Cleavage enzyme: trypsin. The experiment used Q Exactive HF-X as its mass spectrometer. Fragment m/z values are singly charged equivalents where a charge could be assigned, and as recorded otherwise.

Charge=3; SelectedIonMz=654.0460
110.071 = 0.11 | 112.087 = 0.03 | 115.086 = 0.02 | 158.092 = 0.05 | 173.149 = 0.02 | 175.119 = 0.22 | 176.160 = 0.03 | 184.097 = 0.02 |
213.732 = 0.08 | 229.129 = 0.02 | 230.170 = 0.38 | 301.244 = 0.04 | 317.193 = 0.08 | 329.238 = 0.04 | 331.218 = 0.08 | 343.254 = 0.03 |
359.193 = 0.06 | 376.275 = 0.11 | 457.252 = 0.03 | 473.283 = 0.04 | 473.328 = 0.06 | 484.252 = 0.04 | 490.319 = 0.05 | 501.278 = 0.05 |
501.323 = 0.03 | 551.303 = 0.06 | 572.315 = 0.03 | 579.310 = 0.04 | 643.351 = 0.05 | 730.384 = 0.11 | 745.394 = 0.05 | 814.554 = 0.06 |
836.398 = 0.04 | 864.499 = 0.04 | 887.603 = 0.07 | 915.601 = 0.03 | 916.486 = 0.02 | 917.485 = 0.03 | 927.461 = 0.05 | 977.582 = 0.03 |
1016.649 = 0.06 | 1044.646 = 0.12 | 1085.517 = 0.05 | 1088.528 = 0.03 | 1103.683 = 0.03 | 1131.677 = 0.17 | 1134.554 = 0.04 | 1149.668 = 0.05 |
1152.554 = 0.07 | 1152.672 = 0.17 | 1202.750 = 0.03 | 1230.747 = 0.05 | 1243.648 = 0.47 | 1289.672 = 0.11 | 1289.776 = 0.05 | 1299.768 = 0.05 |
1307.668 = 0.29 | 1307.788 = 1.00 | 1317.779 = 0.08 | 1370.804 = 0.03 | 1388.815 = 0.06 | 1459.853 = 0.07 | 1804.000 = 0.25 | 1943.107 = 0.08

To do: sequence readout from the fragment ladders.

The precursor is at m/z 654.0460, its charge is 3+, and its neutral mass is 1959.116 Da.

y series, read from the C-terminus, beginning at water plus a proton (19.018):
y1 175.119: +156.101 = R
y3 317.193: +142.074 = a gap consistent with A + A
y5 501.278: +184.085 = a gap that may be P + S (this step gives no order)
y6 572.315: +71.037 = A
y7 643.351: +71.036 = A
y8 730.384: +87.033 = S
y10 916.486: +186.102 = a gap that may be S + V (this step gives no order)
From the last y ion to the intact peptide (MH+): 1043.64 = unidentified residues

The b-ion series, read from the N-terminus, with a start of 1.007 (one proton):
b ion 814.554: +813.547 = unidentified residues
b ion 915.601: +101.047 = T
b ion 1044.646: +129.045 = E
b ion 1131.677: +87.031 = S
b ion 1230.747: +99.070 = V
b ion 1317.779: +87.032 = S
b ion 1388.815: +71.036 = A
b ion 1459.853: +71.038 = A

So far the sequence reads {813.547}TESVSAA{184.085}{142.074}R, with masses in place of the unread parts.

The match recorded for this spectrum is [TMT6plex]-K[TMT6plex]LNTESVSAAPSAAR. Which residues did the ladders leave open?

813.547 Da is [TMT6plex]-K[TMT6plex]LN, whose residues add up to 813.548.
184.085 Da is PS, whose residues add up to 184.085.
142.074 Da is AA, whose residues add up to 142.074.
Total: 1959.115 Da calculated, 1959.116 Da from the precursor.

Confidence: 98%
Peak assignments: y1 +R = 175.119, y3 +AA = 317.193, y5 +PS = 501.278, y6 +A = 572.315, y7 +A = 643.351, y8 +S = 730.384, y10 +SV = 916.486, b3 +[TMT6plex]-K[TMT6plex]LN = 814.554, b4 +T = 915.601, b5 +E = 1044.646, b6 +S = 1131.677, b7 +V = 1230.747, b8 +S = 1317.779, b9 +A = 1388.815, b10 +A = 1459.853, y1-NH3 = 158.092, y2-NH3 = 229.129, y5-NH3 = 484.252, b8-H2O = 1299.768, b9-H2O = 1370.804, a4 = 887.603, a5 = 1016.649, a6 = 1103.683, a7 = 1202.750, a8 = 1289.776, immonium R-NH3 = 112.087, tag ion = 230.170